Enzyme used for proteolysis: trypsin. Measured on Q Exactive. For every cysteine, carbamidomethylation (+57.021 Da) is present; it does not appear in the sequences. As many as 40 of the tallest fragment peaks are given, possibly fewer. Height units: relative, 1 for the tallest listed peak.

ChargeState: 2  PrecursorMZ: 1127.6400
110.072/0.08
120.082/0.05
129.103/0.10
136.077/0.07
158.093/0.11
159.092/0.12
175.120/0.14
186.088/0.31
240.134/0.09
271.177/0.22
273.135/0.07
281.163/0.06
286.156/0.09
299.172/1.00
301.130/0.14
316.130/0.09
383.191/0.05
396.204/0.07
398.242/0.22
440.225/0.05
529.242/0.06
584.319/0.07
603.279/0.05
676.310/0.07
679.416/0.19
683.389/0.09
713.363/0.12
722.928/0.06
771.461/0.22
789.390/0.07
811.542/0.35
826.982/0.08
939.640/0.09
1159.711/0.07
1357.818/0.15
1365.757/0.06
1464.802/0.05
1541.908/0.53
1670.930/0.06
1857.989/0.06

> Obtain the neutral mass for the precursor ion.
The neutral mass is 2253.265 Da, from (m/z − 1.00728) × 2.

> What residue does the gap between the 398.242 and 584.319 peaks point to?
The spacing comes out at 186.077. That corresponds to tryptophan (W), residue mass 186.079.

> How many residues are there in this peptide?
Number of residues: 20.

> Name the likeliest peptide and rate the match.
NALVWEPSPTGYKPTLVLLR
Confidence: 99%
Next best: none

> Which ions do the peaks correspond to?
b3 299.172; y14 1541.908; y7 811.542; b2 186.088; y14(2+) 771.461; a3 271.177; b4 398.242; y12(2+) 679.416; y12 1357.818; y1 175.120; imm(W) 159.092; b6 713.363; a2 158.093; internal VW 286.156; internal WE 316.130; y8 939.640; y15-H2O(2+) 826.982; b5 584.319; y10 1159.711; imm(Y) 136.077; y15 1670.930; y13(2+) 722.928; b3-H2O 281.163; internal PSPTGY 603.279; internal PSPT 383.191